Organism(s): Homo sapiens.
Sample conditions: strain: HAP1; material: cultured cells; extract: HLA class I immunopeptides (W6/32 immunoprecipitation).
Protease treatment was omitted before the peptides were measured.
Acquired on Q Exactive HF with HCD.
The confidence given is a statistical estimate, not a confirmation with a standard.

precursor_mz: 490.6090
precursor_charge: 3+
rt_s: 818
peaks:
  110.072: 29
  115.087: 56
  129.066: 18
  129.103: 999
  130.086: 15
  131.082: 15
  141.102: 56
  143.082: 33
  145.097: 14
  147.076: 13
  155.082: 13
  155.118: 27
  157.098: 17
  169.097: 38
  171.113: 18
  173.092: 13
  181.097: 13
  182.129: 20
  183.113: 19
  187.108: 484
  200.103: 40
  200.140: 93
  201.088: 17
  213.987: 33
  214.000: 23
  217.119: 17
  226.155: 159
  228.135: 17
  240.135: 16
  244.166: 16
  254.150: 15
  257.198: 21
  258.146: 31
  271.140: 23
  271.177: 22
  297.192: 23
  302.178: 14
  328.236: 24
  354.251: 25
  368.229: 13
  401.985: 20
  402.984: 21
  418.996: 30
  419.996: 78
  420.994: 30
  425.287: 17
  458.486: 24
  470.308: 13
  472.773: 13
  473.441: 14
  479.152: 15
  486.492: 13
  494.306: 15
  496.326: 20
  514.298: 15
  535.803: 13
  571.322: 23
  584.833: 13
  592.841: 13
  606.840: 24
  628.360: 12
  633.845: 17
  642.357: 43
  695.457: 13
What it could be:
  AKAKDQTKAQAAAPA [confident, 99%]
Bonds covered: 8 of 14
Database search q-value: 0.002
Protein: Large ribosomal subunit protein eL29 (RPL29, P47914)
Position in protein: 127-141
Neutral mass: 1468.805 Da
Stretches of unproven order: A1-K2, K4-D5, T7-Q10, P14-A15
Peaks accounted for:
169.097,y2-H2O
182.129,b2-H2O
183.113,b2-NH3
187.108,y2
200.140,b2
240.135,y3-H2O
254.150,b3-NH3
258.146,y3
271.140,int. AQA
271.177,b3
328.236,int. KAK
514.298,b5
535.803,b10 2+
571.322,b11 2+
606.840,b12 2+
633.845,b13-NH3 2+
642.357,b6